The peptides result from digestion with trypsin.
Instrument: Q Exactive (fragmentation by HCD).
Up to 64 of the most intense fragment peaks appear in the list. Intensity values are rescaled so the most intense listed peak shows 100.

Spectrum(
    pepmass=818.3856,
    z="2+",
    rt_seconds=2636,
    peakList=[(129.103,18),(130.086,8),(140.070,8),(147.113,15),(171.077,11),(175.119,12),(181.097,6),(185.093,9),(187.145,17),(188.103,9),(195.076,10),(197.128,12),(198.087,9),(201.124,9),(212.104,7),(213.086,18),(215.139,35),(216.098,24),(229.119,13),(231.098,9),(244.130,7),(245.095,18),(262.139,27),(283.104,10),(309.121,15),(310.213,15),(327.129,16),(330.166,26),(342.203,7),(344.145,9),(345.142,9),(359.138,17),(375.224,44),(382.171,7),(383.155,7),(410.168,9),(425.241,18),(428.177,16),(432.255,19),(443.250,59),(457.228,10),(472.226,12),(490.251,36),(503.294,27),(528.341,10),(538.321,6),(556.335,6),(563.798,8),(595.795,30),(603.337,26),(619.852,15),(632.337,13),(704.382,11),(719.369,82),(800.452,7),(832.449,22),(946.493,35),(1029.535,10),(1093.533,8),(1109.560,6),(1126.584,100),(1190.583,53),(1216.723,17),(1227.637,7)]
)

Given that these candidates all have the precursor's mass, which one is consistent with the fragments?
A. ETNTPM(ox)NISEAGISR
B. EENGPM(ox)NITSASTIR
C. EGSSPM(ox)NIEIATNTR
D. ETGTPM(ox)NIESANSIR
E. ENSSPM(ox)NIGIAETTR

Choice A, ETNTPM(ox)NISEAGISR. Ion types: b and y; matched: 12 for A, 2 for B, 1 for C, 2 for D and 1 for E.

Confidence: secure
Fragment assignments:
y1	175.119
b2-H2O	213.086
b2	231.098
b3-H2O	327.129
int ISE	330.166
b3	345.142
int PM(ox)N	359.138
b4-H2O	428.177
y4	432.255
int PM(ox)NI	472.226
y5	503.294
y11-CH4SO++	563.798
y11++	595.795
y6	632.337
y7	719.369
y8	832.449
y9	946.493
y10-CH4SO	1029.535
y10	1093.533
y11-CH4SO	1126.584
y11	1190.583
y12-CH4SO	1227.637